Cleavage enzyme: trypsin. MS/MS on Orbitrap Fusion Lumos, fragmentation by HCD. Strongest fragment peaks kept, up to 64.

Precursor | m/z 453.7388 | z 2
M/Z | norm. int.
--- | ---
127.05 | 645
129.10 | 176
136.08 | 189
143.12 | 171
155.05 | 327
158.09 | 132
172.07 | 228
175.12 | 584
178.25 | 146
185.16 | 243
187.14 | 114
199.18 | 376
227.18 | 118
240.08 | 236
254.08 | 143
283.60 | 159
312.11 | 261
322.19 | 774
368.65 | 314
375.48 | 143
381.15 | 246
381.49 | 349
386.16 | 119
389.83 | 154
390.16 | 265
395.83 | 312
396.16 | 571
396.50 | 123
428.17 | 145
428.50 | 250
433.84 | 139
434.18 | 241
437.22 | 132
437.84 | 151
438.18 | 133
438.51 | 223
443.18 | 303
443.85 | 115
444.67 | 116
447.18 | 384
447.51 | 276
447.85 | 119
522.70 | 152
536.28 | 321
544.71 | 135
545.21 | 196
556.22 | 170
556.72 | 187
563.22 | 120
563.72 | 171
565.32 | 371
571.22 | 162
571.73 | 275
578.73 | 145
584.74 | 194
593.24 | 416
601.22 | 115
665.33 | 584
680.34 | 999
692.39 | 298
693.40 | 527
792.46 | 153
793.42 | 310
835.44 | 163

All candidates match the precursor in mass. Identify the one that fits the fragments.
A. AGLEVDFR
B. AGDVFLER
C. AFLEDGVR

A - AGLEVDFR.

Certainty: high, 99%
Fragment matches: 158.09 = y(1)-NH3, 175.12 = y(1), 322.19 = y(2), 437.22 = y(3), 536.28 = y(4), 665.33 = y(5), 835.44 = y(7)